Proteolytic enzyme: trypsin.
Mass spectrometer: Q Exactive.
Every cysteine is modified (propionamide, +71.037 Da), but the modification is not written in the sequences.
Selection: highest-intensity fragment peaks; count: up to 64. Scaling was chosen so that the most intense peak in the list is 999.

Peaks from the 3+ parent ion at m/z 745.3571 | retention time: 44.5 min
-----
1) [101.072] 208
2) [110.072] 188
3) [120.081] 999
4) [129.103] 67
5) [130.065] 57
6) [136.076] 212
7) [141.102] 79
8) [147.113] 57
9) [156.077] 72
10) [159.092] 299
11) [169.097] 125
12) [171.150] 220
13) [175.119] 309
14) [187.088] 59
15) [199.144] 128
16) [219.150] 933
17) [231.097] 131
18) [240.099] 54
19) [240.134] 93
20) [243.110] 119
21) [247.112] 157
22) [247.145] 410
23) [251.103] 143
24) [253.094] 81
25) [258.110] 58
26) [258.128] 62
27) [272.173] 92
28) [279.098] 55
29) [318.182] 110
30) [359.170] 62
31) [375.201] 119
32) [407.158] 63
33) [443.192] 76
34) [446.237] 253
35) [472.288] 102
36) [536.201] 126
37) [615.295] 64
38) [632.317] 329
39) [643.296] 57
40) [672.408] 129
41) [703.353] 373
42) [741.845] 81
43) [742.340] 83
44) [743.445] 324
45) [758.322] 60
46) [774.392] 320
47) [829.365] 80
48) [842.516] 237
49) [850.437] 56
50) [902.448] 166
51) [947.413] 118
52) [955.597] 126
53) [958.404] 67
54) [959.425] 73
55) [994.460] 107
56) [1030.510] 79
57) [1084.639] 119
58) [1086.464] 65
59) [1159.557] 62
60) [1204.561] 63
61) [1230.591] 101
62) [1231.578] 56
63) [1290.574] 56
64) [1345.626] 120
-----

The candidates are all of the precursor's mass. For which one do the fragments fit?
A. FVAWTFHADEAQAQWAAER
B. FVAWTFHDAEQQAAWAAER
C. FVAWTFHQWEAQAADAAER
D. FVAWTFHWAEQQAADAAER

The answer is B. Matched b and y ions stand at 12 for A, 15 for B, 9 for C and 8 for D.

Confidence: 0.99
Peak annotations:
immonium F	120.081
a(2)	219.150
b(2)	247.145
y(6)	703.353
y(5)	632.317
y(7)	774.392
y(1)	175.119
immonium W	159.092
y(4)	446.237
immonium Q	101.072
immonium H	110.072
y(8)	902.448
y(12)	1345.626
y(3)	375.201
b(3)	318.182
y(17)(2+)	994.460
y(11)	1230.591
y(13)(2+) isotope	742.340
y(13)(2+)	741.845
internal HD	253.094
y(9)	1030.510
y(5)-NH3	615.295
y(10)	1159.557
internal AWT	359.170
internal EQ	258.110
internal EQ-H2O	240.099